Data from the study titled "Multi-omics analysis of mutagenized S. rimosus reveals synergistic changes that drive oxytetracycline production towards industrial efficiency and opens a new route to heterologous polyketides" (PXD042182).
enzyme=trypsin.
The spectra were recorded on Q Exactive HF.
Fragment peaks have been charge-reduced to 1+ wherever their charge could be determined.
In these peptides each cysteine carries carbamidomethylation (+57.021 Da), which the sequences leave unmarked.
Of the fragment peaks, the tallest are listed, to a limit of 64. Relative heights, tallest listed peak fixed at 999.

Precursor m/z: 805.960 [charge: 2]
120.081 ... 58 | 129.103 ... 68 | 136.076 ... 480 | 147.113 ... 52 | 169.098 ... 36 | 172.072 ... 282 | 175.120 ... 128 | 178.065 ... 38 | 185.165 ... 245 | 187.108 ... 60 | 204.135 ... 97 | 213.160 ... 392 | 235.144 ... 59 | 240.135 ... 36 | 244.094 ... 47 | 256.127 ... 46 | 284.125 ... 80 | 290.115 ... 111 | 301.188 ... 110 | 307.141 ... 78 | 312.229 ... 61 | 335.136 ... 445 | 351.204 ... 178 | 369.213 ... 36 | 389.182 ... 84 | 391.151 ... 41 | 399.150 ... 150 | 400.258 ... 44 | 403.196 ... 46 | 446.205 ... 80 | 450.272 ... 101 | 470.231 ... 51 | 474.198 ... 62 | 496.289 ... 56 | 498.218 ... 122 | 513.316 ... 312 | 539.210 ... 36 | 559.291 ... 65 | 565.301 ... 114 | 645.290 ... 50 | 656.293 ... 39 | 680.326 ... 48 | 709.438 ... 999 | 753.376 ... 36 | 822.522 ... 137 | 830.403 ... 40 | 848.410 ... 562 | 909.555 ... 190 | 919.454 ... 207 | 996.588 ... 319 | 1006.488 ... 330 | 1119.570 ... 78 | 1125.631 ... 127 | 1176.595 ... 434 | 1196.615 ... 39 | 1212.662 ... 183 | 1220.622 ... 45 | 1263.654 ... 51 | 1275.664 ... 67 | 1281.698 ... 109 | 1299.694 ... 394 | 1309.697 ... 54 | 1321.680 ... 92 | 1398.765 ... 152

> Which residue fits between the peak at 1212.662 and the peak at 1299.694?
The match is serine (S): gap 87.032, residue mass 87.032.

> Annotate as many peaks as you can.
y1 +R at 175.12, y5 at 513.32, y7 +PV at 709.44, y8 +L at 822.52, y9 +S at 909.56, y10 +S at 996.59, y11 +E at 1125.63, y12 +S at 1212.66, y13 +S at 1299.69, y14 +V at 1398.77, b2 +LV at 213.16, b3 +V at 312.23, y5-NH3 at 496.29, a2 at 185.17, int. PA at 169.10, int. VS at 187.11

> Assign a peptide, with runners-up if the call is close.
  LVVSSESSLPVPAGLR | 99%

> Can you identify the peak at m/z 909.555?
Peak at m/z 909.555, assigned y9: the last 9 residues (SLPVPAGLR), charge 1+.

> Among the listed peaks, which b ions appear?
b2 and b3.

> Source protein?
Sporulation and cell division protein (SRIMR7_34105, A0ABY3ZCR2), residues 13 to 28.

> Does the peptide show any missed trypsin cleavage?
No site was missed.